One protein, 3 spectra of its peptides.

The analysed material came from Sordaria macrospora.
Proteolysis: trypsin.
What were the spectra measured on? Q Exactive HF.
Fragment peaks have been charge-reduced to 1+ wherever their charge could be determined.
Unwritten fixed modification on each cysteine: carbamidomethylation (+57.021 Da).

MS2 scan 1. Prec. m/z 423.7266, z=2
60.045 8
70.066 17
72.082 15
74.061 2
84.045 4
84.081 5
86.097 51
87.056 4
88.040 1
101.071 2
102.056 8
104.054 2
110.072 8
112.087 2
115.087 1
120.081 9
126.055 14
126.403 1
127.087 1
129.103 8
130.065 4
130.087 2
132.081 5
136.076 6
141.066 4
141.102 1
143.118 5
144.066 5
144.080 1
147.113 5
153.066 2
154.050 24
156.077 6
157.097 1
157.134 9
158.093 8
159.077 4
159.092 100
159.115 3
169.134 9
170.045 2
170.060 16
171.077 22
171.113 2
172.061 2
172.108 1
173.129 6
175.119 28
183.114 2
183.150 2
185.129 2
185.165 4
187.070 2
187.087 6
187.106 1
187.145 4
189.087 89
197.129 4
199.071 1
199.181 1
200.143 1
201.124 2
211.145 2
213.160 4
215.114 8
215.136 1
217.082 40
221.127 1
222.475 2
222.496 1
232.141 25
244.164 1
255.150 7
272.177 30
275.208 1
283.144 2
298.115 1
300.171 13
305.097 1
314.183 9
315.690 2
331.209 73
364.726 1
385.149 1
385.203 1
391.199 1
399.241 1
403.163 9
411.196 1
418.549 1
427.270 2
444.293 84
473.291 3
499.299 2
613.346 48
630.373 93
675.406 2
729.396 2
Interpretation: SEWIVGR [secure]
Peak annotations: immonium W = 159.09, y5 = 630.37, a2 = 189.09, y4 = 444.29, y3 = 331.21, immonium L/I = 86.10, y5-NH3 = 613.35, b2 = 217.08, int WI-CO = 272.18, y1 = 175.12, y2 = 232.14, immonium V = 72.08, int WI = 300.17, y3-NH3 = 314.18, b3 = 403.16, y2-NH3 = 215.11, y1-NH3 = 158.09, int VG-CO = 129.10, immonium E = 102.06, a1 = 60.05, int IV = 213.16, immonium E-H2O = 84.05, int IV-CO = 185.17, immonium R-NH3 = 112.09, y5++ = 315.69, y4-NH3 = 427.27, int WIV = 399.24, b2-H2O = 199.07, b3-H2O = 385.15, int VG = 157.10

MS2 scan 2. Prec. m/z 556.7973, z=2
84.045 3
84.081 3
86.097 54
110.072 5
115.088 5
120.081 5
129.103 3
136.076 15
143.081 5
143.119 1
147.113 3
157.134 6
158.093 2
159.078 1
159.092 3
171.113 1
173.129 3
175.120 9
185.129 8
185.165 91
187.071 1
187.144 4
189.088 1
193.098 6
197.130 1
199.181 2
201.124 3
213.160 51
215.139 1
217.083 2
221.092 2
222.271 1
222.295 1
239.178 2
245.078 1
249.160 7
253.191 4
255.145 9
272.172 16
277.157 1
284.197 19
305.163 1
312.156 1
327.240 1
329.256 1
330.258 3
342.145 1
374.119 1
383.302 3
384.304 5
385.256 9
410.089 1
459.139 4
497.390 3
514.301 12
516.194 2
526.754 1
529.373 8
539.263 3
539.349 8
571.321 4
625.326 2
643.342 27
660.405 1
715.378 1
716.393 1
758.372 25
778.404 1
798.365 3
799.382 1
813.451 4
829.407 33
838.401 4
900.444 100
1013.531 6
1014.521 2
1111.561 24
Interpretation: VLAADEELPR [probable]
Peak annotations: y8 = 900.44, a2 = 185.17, immonium L/I = 86.10, b2 = 213.16, y7 = 829.41, y5 = 643.34, y6 = 758.37, b3 = 284.20, y2 = 272.17, y4 = 514.30, y3 = 385.26, y1 = 175.12, y2-NH3 = 255.15, int LA = 185.13, y9 = 1013.53, int LA-CO = 157.13, int AA-CO = 115.09, int AA = 143.08, immonium E-H2O = 84.05, y1-NH3 = 158.09, y5-H2O = 625.33, int DE-CO = 217.08, int DEE = 374.12, int AD-CO = 159.08, int DE = 245.08, int AD = 187.07

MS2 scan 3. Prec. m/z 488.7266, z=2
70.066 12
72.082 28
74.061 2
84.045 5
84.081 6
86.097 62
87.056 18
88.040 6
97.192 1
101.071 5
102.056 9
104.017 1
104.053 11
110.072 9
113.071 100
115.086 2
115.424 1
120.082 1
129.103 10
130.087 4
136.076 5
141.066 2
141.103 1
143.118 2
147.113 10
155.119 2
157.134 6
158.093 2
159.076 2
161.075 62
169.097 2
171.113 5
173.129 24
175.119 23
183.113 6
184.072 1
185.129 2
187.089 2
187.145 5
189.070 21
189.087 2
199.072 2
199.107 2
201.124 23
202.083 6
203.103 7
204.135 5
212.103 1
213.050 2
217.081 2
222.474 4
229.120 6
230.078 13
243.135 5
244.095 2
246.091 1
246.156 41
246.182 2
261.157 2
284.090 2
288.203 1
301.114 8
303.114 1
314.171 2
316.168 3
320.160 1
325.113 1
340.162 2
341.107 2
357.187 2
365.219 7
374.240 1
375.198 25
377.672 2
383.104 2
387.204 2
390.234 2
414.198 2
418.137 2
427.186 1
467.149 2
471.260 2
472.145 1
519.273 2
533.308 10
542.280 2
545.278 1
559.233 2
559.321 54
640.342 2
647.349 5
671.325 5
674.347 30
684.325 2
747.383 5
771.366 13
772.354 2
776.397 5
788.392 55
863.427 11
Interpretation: GMNDALEAR [probable]
Peak annotations: immonium L/I = 86.10, a2 = 161.08, y7 = 788.39, y5 = 559.32, y2 = 246.16, y6 = 674.35, y3 = 375.20, y1 = 175.12, b2 = 189.07, immonium N = 87.06, y7-NH3 = 771.37, int ND = 230.08, immonium M = 104.05, immonium E = 102.06, int NDA = 301.11, int AL-CO = 157.13, int ND-CO = 202.08, immonium D = 88.04, immonium E-H2O = 84.05, int LE = 243.14, y3-H2O = 357.19, int AL = 185.13, y1-NH3 = 158.09, int NDAL = 414.20, int ALE = 314.17, y4-NH3 = 471.26, b4 = 418.14, int MN = 246.09, b3 = 303.11

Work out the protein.
Valine--tRNA ligase, mitochondrial (SMACR_05409, A0A8S8ZMW2).

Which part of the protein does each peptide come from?
SEWIVGR (576-582), GMNDALEAR (819-827), VLAADEELPR (986-995).

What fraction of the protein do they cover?
The coverage comes to 26 of 1086 residues, or 2%.